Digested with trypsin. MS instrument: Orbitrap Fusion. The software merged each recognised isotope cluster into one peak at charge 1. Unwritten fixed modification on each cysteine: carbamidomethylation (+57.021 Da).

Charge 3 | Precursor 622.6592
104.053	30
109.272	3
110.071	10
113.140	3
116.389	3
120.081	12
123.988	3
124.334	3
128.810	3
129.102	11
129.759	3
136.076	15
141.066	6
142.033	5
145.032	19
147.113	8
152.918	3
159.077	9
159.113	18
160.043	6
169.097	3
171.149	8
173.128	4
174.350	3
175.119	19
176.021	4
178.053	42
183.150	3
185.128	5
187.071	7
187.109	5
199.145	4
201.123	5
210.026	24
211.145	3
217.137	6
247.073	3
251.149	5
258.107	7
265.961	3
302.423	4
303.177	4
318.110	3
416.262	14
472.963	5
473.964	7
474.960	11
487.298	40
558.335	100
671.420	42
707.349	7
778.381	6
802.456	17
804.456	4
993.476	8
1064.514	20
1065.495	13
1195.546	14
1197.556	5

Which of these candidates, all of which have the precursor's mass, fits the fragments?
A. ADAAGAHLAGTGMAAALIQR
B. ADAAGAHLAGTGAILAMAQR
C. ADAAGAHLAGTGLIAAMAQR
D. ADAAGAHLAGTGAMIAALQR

ADAAGAHLAGTGAMIAALQR, candidate D. A count of matched b and y ions gives 10 for A, 9 for B, 7 for C and 14 for D.

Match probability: 99%
What each peak is: imm M at 104.05, imm H at 110.07, a2 at 159.08, y1 at 175.12, internal LA at 185.13, b2 at 187.07, internal HL at 251.15, b3 at 258.11, y2 at 303.18, y3 at 416.26, y4 at 487.30, y5 at 558.34, y6 at 671.42, b8 at 707.35, b9 at 778.38, y7 at 802.46, b12 at 993.48, b13 at 1064.51, b14 at 1195.55